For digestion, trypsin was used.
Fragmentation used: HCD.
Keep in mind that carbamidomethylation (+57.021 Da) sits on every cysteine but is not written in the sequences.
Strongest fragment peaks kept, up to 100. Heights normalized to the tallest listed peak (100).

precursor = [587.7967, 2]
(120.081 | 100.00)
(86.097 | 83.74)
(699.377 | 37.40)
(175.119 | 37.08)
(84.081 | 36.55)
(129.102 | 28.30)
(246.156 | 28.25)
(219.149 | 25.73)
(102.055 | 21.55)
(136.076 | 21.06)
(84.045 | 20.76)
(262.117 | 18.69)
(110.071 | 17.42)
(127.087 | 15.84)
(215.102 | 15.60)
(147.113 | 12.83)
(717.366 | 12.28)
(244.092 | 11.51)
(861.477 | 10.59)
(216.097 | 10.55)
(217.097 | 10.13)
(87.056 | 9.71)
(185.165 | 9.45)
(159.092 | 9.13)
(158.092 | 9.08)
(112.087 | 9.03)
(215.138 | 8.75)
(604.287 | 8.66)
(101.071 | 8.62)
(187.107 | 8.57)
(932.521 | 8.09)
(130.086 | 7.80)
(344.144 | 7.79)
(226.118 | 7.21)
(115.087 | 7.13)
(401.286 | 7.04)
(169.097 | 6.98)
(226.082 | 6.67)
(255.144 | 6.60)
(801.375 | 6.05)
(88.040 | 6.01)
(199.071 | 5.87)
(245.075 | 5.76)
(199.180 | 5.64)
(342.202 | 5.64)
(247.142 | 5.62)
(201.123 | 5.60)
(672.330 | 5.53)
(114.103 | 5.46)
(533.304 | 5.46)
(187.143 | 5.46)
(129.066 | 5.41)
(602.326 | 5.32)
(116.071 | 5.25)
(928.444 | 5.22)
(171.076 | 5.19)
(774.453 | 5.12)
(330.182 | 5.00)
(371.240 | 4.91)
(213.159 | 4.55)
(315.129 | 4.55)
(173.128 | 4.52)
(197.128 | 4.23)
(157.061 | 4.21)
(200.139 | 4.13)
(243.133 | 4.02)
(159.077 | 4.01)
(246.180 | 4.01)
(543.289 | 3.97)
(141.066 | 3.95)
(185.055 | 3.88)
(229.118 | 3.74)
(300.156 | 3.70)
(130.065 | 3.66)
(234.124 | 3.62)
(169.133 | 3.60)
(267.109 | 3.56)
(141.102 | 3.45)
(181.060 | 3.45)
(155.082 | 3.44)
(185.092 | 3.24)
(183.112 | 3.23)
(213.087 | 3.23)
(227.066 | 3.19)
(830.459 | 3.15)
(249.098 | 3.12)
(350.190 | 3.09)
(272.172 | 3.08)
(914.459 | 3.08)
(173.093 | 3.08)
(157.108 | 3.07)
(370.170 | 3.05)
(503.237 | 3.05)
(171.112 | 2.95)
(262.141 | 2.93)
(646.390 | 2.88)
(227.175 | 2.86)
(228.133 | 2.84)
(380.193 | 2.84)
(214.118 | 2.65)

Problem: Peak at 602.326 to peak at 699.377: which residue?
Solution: A difference of 97.051 is observed; it matches proline (P), residue mass 97.053.

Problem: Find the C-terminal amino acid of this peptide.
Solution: R, arginine.

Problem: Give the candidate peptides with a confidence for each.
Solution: VFNDPQLDAR [0.98]

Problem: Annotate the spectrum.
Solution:
120.081	immonium F
86.097	immonium L/I
699.377	y6
175.119	y1
246.156	y2
219.149	a2
84.045	immonium Q-NH3
87.056	immonium N
158.092	y1-NH3
112.087	immonium R-NH3
101.071	immonium Q
88.040	immonium D
247.142	b2
602.326	y5
928.444	y8
300.156	internal-LDA
350.190	y6++
157.108	y1-H2O

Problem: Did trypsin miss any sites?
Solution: No, none.